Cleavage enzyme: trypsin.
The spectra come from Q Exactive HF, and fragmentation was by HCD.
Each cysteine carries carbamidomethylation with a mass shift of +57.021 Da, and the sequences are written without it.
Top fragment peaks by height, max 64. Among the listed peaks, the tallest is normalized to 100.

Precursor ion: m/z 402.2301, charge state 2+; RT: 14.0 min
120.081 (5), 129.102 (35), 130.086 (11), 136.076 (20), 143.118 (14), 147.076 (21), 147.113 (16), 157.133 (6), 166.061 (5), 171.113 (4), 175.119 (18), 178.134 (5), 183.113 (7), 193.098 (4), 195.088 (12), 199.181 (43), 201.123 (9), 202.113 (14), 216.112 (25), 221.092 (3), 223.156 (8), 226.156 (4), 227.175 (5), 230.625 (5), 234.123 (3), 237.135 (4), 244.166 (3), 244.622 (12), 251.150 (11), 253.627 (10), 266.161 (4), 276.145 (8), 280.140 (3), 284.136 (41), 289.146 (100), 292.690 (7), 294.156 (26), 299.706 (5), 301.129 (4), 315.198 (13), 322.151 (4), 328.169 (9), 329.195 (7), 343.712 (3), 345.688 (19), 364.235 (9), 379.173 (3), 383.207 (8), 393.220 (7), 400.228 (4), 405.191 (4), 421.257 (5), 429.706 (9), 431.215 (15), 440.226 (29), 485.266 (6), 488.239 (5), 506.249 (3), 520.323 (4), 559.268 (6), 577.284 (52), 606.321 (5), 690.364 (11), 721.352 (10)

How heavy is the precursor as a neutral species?
By the relation M = (m/z − 1.00728) × 2, M is 802.446 Da.

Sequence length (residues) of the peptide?
A total of 8 residues.

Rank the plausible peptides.
LLHGVHGA
Est. probability: 99%

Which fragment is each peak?
147.076 = y(2)+ +GA, 284.136 = y(3)+ +H, 383.207 = y(4)+ +V, 440.226 = y(5)+ +G, 577.284 = y(6)+ +H, 289.146 = y(6)++, 690.364 = y(7)+ +L, 345.688 = y(7)++, 227.175 = b(2)+ +LL, 364.235 = b(3)+ +H, 421.257 = b(4)+ +G, 520.323 = b(5)+ +V, 329.195 = b(6)++ +H, 199.181 = a(2)+, 393.220 = p-H2O++, 195.088 = internal HG, 223.156 = internal LH-CO, 237.135 = internal VH, 251.150 = internal LH, 294.156 = internal HGV, 431.215 = internal HGVH

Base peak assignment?
Assignment for m/z 289.146: y(6)++, i.e. the last 6 residues (HGVHGA), charge 2+.